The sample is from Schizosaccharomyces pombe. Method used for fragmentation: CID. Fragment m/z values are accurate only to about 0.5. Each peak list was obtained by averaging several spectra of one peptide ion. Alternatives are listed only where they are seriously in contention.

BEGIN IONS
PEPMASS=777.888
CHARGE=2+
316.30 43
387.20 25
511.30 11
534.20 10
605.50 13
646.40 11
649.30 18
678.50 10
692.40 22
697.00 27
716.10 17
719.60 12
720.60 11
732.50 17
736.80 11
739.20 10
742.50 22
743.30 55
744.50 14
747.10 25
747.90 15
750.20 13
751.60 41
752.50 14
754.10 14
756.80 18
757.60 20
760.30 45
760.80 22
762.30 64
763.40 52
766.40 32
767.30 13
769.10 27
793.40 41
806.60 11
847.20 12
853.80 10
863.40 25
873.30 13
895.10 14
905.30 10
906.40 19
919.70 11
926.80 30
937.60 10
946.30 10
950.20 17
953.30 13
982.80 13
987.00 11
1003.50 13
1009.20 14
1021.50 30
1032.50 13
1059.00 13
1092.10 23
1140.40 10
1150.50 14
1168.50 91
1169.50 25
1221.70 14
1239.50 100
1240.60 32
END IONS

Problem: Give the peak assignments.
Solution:
- b12+, 1239.50
- b11+, 1168.50
- b7+, 762.30
- y3+, 316.30
- y8+, 793.40
- b12+ isotope, 1240.60
- b10+, 1021.50
- p-H2O++, 769.10
- y4+, 387.20
- b11+ isotope, 1169.50
- b8+, 863.40
- y7+, 692.40
- y9+, 906.40
- b6+, 649.30
- b11-H2O+, 1150.50
- b10-H2O+, 1003.50
- y5+, 534.20

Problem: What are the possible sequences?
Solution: ADLDSFITSAFAPSL, 99%